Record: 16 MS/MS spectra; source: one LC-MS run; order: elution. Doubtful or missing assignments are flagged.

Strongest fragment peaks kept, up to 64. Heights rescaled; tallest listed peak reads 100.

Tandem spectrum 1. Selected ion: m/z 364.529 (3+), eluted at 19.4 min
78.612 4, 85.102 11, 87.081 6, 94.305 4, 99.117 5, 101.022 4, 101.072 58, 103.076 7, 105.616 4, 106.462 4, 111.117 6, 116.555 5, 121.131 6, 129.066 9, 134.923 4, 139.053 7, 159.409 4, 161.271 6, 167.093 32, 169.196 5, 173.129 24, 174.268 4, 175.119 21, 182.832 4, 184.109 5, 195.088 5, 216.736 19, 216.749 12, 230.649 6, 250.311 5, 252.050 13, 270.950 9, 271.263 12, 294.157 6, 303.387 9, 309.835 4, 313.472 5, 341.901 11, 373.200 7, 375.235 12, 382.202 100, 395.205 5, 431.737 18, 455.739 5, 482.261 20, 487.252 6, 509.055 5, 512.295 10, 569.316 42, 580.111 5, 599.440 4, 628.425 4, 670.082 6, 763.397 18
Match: GATVH[+57.0215]GHSLR (confidence 75%)
Neutral mass: 1090.565 Da
Peak identities: 101.072 [a2]; 129.066 [b2]; 167.093 [internal-GH-CO]; 175.119 [y1]; 195.088 [internal-GH]; 294.157 [internal-VH[+57.0215]]; 373.200 [y6-H2O^2]; 375.235 [y3]; 382.202 [y6^2]; 395.205 [internal-TVH[+57.0215]]; 431.737 [y7^2]; 482.261 [y8^2]; 512.295 [y4]; 569.316 [y5]; 763.397 [y6]

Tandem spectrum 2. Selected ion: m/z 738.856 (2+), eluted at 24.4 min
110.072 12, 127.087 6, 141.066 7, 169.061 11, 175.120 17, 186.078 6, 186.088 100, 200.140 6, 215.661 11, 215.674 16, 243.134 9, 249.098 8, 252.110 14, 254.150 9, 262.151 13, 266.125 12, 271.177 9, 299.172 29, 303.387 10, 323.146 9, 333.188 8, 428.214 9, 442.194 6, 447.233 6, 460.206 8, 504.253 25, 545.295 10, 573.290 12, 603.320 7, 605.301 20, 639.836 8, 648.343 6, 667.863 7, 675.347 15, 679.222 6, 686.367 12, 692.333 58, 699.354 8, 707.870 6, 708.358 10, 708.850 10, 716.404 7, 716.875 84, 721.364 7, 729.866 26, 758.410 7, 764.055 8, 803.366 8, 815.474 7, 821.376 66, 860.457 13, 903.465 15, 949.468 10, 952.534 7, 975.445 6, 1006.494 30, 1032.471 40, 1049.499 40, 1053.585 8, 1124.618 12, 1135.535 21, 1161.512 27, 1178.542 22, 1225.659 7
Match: ANIEGK[+43.0058]ESTGNASR (confidence 90%)
Neutral mass: 1475.697 Da
Peak identities: 169.061 [b2-NH3]; 175.120 [y1]; 186.088 [b2]; 243.134 [internal-IE]; 262.151 [y2]; 271.177 [a3]; 299.172 [b3]; 333.188 [y3]; 428.214 [b4]; 447.233 [y4]; 504.253 [y5]; 605.301 [y6]; 692.333 [y7]; 803.366 [y8-H2O]; 821.376 [y8]; 975.445 [y9-NH3]; 1032.471 [y10-NH3]; 1049.499 [y10]; 1161.512 [y11-NH3]; 1178.542 [y11]

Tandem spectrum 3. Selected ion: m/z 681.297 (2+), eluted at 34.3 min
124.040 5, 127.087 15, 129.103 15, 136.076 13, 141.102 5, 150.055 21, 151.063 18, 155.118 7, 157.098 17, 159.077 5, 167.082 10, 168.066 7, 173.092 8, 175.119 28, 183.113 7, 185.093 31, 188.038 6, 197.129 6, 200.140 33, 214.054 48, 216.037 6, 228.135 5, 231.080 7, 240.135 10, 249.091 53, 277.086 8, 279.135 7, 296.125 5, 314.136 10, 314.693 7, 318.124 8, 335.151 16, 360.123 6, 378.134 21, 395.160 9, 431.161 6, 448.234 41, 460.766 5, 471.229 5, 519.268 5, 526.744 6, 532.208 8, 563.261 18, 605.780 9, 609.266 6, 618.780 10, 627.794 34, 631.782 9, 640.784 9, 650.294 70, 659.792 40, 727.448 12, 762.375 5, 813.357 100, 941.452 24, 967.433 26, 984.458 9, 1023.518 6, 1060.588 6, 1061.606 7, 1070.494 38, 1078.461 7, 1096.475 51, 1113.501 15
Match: TM[+15.9949]EK[+43.0058]YSDIC[+57.0215]R (confidence 90%)
Taxon: Methanococcus maripaludis | Neutral mass: 1360.579 Da
Peak identities: 136.076 [imm(Y)]; 175.119 [y1]; 185.093 [b2-CH4SO]; 231.080 [b2-H2O]; 249.091 [b2]; 277.086 [internal-M[+15.9949]E]; 314.136 [b3-CH4SO]; 318.124 [y2-NH3]; 335.151 [y2]; 360.123 [b3-H2O]; 378.134 [b3]; 448.234 [y3]; 532.208 [b4-NH3]; 563.261 [y4]; 650.294 [y5]; 813.357 [y6]; 967.433 [y7-NH3]; 984.458 [y7]; 1096.475 [y8-NH3]; 1113.501 [y8]

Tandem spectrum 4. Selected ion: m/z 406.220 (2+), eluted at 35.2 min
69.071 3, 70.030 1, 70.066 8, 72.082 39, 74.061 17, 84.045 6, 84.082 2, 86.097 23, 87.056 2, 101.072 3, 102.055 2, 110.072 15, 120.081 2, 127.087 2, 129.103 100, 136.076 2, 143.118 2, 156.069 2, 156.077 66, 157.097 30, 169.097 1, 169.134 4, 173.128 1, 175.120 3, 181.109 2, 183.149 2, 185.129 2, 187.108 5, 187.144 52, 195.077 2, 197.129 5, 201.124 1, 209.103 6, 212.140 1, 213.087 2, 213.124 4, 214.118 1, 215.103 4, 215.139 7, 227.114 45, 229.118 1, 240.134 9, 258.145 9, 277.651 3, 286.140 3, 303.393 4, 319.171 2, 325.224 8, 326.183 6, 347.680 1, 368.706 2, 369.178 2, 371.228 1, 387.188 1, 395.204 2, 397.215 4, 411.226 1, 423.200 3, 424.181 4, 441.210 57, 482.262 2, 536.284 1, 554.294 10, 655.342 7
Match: GVTIDVAH (confidence 99%)
Taxon: Methanococcus maripaludis | Neutral mass: 810.425 Da
Peak identities: 72.082 [imm(V)]; 74.061 [imm(T)]; 86.097 [imm(L/I)]; 110.072 [imm(H)]; 129.103 [a2]; 156.077 [y1]; 157.097 [b2]; 173.128 [internal-VT-CO]; 187.108 [internal-DV-CO]; 187.144 [internal-TI-CO]; 197.129 [internal-TI-H2O]; 201.124 [internal-VT]; 209.103 [y2-H2O]; 215.103 [internal-DV]; 215.139 [internal-TI]; 227.114 [y2]; 229.118 [internal-ID]; 240.134 [b3-H2O]; 258.145 [b3]; 277.651 [y5^2]; 286.140 [internal-DVA]; 319.171 [y6-H2O^2]; 326.183 [y3]; 368.706 [y7-H2O^2]; 371.228 [b4]; 397.215 [parent-H2O^2]; 423.200 [y4-H2O]; 441.210 [y4]; 536.284 [y5-H2O]; 554.294 [y5]; 655.342 [y6]

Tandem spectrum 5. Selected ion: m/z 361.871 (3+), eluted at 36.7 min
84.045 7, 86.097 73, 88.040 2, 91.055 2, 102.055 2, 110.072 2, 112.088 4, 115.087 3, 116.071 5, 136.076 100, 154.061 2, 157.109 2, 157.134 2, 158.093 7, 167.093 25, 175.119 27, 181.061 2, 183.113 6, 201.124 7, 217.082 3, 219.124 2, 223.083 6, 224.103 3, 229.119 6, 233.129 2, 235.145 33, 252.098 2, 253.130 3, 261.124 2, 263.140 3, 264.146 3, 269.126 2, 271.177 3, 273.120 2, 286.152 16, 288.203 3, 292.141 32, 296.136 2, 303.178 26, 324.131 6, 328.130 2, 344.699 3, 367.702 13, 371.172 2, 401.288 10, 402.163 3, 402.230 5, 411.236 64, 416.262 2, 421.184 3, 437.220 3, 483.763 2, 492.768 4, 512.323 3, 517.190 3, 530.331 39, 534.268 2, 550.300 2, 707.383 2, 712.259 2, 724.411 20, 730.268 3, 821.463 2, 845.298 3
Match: VYPH[+57.0215]EILR (confidence 75%)
Neutral mass: 1082.591 Da
Peak identities: 84.045 [imm(E-H2O)]; 86.097 [imm(L/I)]; 102.055 [imm(E)]; 110.072 [imm(H)]; 112.088 [imm(R-NH3)]; 136.076 [imm(Y)]; 157.109 [y1-H2O]; 158.093 [y1-NH3]; 175.119 [y1]; 233.129 [internal-YP-CO]; 235.145 [a2]; 261.124 [internal-YP]; 263.140 [b2]; 264.146 [internal-PH[+57.0215]-CO]; 271.177 [y2-NH3]; 288.203 [y2]; 292.141 [internal-PH[+57.0215]]; 296.136 [internal-H[+57.0215]E-CO]; 324.131 [internal-H[+57.0215]E]; 401.288 [y3]; 402.230 [y6-H2O^2]; 411.236 [y6^2]; 421.184 [internal-PH[+57.0215]E]; 483.763 [y7-H2O^2]; 492.768 [y7^2]; 512.323 [y4-H2O]; 530.331 [y4]; 534.268 [internal-PH[+57.0215]EI]; 550.300 [internal-H[+57.0215]EIL]; 707.383 [y5-NH3]; 724.411 [y5]; 821.463 [y6]

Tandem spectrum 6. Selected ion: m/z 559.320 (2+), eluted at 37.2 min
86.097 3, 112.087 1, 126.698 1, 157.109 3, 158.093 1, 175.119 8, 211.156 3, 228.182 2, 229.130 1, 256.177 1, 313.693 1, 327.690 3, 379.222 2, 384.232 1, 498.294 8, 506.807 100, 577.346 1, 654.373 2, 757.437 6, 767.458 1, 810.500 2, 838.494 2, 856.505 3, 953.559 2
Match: RVPM[+57.0215]FAIAR (confidence 40%)
Neutral mass: 1116.625 Da
Peak identities: 86.097 [imm(L/I)]; 112.087 [imm(R-NH3)]; 157.109 [y1-H2O]; 158.093 [y1-NH3]; 175.119 [y1]; 228.182 [a2]; 229.130 [y2-NH3]; 256.177 [b2]; 577.346 [y5]

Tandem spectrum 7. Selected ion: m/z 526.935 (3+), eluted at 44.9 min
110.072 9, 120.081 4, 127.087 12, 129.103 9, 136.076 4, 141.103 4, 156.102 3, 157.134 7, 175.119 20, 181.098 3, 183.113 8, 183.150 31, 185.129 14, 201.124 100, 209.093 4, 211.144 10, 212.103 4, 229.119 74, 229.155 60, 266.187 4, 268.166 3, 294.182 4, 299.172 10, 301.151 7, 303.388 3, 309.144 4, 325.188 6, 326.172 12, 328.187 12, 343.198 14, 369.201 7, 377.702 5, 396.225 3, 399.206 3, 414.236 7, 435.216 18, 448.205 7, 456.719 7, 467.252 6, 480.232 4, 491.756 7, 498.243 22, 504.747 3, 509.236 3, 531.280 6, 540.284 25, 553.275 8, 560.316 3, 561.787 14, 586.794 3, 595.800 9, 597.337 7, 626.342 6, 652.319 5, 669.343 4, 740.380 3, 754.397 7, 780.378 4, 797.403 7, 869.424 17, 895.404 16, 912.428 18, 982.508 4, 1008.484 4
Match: unknown
Neutral mass: 1577.783 Da

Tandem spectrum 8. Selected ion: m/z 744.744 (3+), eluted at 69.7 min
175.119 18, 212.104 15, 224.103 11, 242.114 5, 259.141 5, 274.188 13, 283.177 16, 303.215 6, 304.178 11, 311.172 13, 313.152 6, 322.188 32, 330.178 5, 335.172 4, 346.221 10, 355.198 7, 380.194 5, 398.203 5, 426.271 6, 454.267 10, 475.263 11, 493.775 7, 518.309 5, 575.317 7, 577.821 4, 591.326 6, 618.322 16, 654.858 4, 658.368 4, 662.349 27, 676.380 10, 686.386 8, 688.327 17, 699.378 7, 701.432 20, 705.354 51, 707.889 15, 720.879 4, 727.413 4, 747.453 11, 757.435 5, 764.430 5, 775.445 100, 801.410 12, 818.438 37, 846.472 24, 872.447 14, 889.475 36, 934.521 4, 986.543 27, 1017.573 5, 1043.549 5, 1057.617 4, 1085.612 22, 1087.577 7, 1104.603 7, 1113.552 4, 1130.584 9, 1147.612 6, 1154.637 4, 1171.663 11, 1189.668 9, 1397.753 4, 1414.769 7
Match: AIHPVTGVPGGVSK[+100.0160]ALSEEKR (confidence 30%); else AIHPVTGVPGGVSKALSEEK[+100.0160]R (confidence 10%)
Neutral mass: 2231.210 Da
Peak identities, assuming the first: 175.119 [y1]; 212.104 [internal-PGG]; 303.215 [y2]; 304.178 [b3-H2O]; 311.172 [internal-GVPG]; 322.188 [b3]; 355.198 [internal-PVTG]; 398.203 [internal-PGGVS]; 454.267 [internal-PVTGV]; 493.775 [b11^2]; 518.309 [b5]; 577.821 [b13-H2O^2]; 658.368 [b7-H2O]; 676.380 [b7]; 747.453 [a8]; 757.435 [b8-H2O]; 775.445 [b8]; 986.543 [b11]; 1057.617 [a12]; 1085.612 [b12]; 1154.637 [b13-H2O]

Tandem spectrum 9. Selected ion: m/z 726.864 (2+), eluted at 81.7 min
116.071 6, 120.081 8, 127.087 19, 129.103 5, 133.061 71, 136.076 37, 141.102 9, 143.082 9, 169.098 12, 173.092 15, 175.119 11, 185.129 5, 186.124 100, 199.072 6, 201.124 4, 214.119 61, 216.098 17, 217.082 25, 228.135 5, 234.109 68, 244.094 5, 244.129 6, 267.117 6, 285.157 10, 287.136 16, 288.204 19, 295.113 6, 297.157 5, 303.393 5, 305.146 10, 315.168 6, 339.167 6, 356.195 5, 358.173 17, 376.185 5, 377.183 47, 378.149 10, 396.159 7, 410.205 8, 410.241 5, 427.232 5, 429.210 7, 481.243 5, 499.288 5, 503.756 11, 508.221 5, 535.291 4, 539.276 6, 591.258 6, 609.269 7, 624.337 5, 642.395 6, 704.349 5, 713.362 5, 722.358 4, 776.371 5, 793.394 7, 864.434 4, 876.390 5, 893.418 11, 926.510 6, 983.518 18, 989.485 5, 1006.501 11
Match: NVYMTLGNLAAATN (confidence 99%)
Taxon: Methanococcus maripaludis | Neutral mass: 1451.713 Da
Peak identities: 133.061 [y1]; 136.076 [imm(Y)]; 143.082 [internal-AA]; 173.092 [internal-AT]; 185.129 [internal-LA]; 186.124 [a2]; 214.119 [b2]; 216.098 [y2-H2O]; 217.082 [y2-NH3]; 228.135 [internal-NL]; 234.109 [y2]; 244.129 [internal-AAT]; 267.117 [internal-YM-CO]; 285.157 [internal-LGN]; 287.136 [y3-H2O]; 295.113 [internal-YM]; 305.146 [y3]; 315.168 [internal-AAAT]; 356.195 [internal-GNLA]; 358.173 [y4-H2O]; 376.185 [y4]; 377.183 [b3]; 378.149 [internal-YMT-H2O]; 396.159 [internal-YMT]; 429.210 [y5-H2O]; 508.221 [b4]; 591.258 [b5-H2O]; 609.269 [b5]; 704.349 [b6-H2O]; 713.362 [y8-H2O]; 722.358 [b6]; 876.390 [b8-NH3]; 893.418 [b8]; 989.485 [b9-NH3]; 1006.501 [b9]

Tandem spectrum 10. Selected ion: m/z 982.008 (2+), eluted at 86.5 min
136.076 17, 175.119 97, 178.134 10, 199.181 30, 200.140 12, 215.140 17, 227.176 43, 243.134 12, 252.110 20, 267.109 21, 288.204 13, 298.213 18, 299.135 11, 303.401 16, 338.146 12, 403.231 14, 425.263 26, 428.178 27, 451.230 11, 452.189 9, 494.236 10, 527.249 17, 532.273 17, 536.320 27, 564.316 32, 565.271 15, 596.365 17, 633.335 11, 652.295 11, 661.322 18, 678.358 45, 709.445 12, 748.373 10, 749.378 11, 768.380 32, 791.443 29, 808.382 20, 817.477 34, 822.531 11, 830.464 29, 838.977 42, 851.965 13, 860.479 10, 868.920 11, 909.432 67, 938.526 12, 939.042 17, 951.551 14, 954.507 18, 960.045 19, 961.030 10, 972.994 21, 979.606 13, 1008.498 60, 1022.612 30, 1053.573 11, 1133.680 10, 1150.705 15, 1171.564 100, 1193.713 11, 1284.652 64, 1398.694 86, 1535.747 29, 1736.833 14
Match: LLAEHNLYVTFEEIDR as its M+1 isotope (confidence 99%)
Taxon: Methanococcus maripaludis | Neutral mass: 1962.001 Da (M+1 peak)
Peak identities: 136.076 [imm(Y)]; 175.119 [y1]; 199.181 [a2]; 215.140 [internal-EI-CO]; 227.176 [b2]; 243.134 [internal-EI]; 252.110 [internal-HN]; 267.109 [internal-EH]; 298.213 [b3]; 338.146 [internal-AEH]; 403.231 [y3]; 451.230 [internal-LAEH]; 452.189 [internal-AEHN]; 494.236 [internal-EHNL]; 532.273 [y4]; 536.320 [a5]; 564.316 [b5]; 661.322 [y5]; 678.358 [b6]; 768.380 [y12^2]; 791.443 [b7]; 808.382 [y6]; 909.432 [y7]; 954.507 [b8]; 972.994 [parent-NH3^2]; 1008.498 [y8]; 1053.573 [b9]; 1171.564 [y9]; 1284.652 [y10]; 1398.694 [y11]; 1535.747 [y12]

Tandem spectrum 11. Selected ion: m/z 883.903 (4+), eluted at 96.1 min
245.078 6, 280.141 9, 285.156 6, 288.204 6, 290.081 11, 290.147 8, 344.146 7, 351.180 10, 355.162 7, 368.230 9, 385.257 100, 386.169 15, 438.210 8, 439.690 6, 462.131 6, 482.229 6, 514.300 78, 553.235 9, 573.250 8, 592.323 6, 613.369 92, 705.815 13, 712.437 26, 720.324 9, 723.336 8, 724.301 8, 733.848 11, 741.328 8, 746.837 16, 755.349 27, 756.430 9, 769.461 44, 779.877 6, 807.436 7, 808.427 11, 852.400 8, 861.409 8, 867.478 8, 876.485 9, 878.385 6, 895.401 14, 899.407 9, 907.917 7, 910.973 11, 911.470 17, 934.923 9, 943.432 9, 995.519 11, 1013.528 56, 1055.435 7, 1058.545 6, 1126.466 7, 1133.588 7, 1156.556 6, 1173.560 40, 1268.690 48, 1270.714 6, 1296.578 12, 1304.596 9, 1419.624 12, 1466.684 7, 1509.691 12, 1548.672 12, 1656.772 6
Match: AAHASN[+0.9840]GNKC[+57.0215]AGLNVFTGEVEDMC[+57.0215]DNGVVEPLR (confidence 85%)
Taxon: Methanococcus maripaludis | Neutral mass: 3531.583 Da
Peak identities: 245.078 [internal-ED]; 280.141 [b3]; 285.156 [internal-GLN]; 288.204 [y2]; 344.146 [internal-VED]; 351.180 [b4]; 368.230 [y3-NH3]; 385.257 [y3]; 386.169 [internal-DNGV]; 438.210 [b5]; 514.300 [y4]; 553.235 [b6]; 613.369 [y5]; 712.437 [y6]; 724.301 [b8]; 733.848 [b15^2]; 769.461 [y7]; 852.400 [b9]; 1466.684 [b15]

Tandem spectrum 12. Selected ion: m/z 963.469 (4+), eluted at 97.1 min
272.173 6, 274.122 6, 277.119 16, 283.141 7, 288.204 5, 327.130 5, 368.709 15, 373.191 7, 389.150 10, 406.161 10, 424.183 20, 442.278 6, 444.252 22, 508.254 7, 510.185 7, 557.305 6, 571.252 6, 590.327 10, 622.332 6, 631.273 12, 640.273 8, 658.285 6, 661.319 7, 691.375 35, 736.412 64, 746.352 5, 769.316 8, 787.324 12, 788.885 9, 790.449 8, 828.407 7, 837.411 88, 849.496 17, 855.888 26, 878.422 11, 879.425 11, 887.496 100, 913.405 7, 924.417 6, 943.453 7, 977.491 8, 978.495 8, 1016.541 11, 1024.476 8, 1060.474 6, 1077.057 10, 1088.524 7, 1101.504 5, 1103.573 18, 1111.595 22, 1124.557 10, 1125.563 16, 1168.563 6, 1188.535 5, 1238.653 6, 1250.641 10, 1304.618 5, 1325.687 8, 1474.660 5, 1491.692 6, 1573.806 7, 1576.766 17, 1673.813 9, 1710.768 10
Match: VEC[+57.0215]LGSENK[+43.0058]QGFVC[+57.0215]IVGAVSPPGGDFSEPVTSNTLR (confidence 35%)
Neutral mass: 3849.847 Da
Peak identities: 274.122 [internal-C[+57.0215]L]; 288.204 [y2]; 327.130 [internal-PGGD]; 373.191 [internal-VC[+57.0215]I]; 389.150 [b3]; 424.183 [internal-PPGGD]; 444.252 [y8^2]; 571.252 [internal-PPGGDF]; 590.327 [y5]; 691.375 [y6]; 746.352 [b13^2]; 788.885 [y15^2]; 790.449 [y7]; 828.407 [y16-H2O^2]; 837.411 [y16^2]; 887.496 [y8]; 1016.541 [y9]; 1060.474 [b9]; 1103.573 [y10]; 1188.535 [b10]; 1250.641 [y11]; 1474.660 [b13-NH3]; 1491.692 [b13]; 1576.766 [y15]; 1673.813 [y16]

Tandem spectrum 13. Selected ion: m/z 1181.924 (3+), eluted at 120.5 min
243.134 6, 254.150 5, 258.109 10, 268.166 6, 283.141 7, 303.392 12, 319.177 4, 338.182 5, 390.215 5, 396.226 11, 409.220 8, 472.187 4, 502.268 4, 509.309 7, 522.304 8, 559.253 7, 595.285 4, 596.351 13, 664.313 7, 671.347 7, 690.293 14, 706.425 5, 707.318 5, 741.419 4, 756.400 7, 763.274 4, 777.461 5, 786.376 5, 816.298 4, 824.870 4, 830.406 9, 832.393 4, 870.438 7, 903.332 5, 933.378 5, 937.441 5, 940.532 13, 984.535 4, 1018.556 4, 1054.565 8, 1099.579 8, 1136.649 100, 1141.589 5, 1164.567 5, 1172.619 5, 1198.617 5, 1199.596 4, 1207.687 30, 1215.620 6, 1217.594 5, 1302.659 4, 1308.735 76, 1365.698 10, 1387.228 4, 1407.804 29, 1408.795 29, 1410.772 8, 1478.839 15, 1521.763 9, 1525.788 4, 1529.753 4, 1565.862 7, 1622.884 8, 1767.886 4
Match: no reliable match
Neutral mass: 3542.750 Da

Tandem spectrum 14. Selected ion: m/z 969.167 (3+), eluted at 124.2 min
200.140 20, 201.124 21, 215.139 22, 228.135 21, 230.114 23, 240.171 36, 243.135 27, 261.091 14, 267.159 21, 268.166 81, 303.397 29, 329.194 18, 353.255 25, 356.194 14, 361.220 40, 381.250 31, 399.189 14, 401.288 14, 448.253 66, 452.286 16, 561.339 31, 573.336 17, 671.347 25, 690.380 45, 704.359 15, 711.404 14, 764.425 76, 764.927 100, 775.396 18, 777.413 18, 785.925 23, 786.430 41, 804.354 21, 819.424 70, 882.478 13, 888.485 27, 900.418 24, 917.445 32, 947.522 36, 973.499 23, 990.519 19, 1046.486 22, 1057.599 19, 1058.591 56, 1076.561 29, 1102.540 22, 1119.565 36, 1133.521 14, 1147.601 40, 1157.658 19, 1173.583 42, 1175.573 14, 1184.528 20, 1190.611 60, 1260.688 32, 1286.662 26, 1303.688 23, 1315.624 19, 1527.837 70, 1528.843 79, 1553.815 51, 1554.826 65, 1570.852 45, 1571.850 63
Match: IGAIHNVVFSGFSSDALAD[+57.0215]RINDSKSK (confidence 25%); else IGAIHNVVFSGFSSDALADRINDSK[+57.0215]SK (confidence 5%)
Neutral mass: 2904.479 Da
Peak identities, assuming the first: 947.522 [y8]; 1102.540 [y9-NH3]; 1119.565 [y9]; 1173.583 [y10-NH3]; 1190.611 [y10]; 1286.662 [y11-NH3]; 1303.688 [y11]

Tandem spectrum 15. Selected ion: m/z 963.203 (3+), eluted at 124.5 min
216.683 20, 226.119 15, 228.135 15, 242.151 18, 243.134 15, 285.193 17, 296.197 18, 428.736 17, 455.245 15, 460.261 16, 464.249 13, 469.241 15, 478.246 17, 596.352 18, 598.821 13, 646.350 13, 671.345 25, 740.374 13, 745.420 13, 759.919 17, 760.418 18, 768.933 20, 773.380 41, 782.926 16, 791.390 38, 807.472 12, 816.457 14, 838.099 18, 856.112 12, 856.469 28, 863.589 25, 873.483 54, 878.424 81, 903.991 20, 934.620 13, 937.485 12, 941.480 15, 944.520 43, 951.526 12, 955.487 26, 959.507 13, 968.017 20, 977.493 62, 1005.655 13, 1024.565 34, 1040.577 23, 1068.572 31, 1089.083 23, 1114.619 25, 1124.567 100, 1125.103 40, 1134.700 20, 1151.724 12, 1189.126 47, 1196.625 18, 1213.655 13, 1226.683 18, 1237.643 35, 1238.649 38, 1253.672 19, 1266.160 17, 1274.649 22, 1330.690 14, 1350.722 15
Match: no reliable match
Neutral mass: 2886.587 Da

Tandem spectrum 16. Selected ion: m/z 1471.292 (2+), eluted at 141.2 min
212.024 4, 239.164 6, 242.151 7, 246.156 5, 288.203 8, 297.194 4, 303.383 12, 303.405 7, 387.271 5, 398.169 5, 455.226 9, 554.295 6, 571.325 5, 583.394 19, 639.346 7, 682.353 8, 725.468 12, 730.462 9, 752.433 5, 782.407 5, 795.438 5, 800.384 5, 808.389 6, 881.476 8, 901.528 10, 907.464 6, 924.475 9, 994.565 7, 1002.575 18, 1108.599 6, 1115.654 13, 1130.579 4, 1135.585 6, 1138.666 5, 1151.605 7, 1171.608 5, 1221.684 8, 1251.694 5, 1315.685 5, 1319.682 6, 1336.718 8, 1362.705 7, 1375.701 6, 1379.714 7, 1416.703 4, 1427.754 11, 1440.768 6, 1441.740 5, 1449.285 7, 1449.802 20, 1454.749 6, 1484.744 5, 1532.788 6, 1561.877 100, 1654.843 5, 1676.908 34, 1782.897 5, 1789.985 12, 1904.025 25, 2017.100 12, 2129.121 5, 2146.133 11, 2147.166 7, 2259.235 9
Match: VPAK[+43.0058]DQLELDIDPSYVITGNFPVVIR (confidence 80%); else [+43.0058]-VPAKDQLELDIDPSYVITGNFPVVIR (confidence 10%)
Taxon: Methanococcus maripaludis | Neutral mass: 2940.569 Da
Peak identities, assuming the first: 242.151 [internal-QL]; 288.203 [y2]; 387.271 [y3]; 455.226 [internal-PAK[+43.0058]D]; 554.295 [b5]; 583.394 [y5]; 682.353 [b6]; 730.462 [y6]; 795.438 [b7]; 901.528 [y8]; 907.464 [b8-NH3]; 924.475 [b8]; 1002.575 [y9]; 1115.654 [y10]; 1362.705 [b12-H2O]; 1561.877 [y14]; 1676.908 [y15]; 1789.985 [y16]; 2129.121 [y19-H2O]; 2147.166 [y19]

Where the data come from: Origin (species): Methanococcus maripaludis. The study asks which genes and proteins of the methanogenic archaeon Methanococcus maripaludis respond to selenium supply. Five replicate cultures grown with selenite (culture 0) were serially passaged eight times in selenium-free medium (cultures 1 to 8), and the proteome and transcriptome of selenium-adequate and selenium-depleted cells were compared. Selenium sources and putative transporter mutants were further tested with a reporter strain. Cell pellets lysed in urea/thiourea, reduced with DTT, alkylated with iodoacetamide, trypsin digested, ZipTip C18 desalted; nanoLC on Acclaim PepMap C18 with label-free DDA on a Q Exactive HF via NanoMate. Sample details: strain: JJ (DSM 2067); genome: CP026606; material: cells; medium: McSe medium. The digestion used trypsin. Fragmentation: HCD.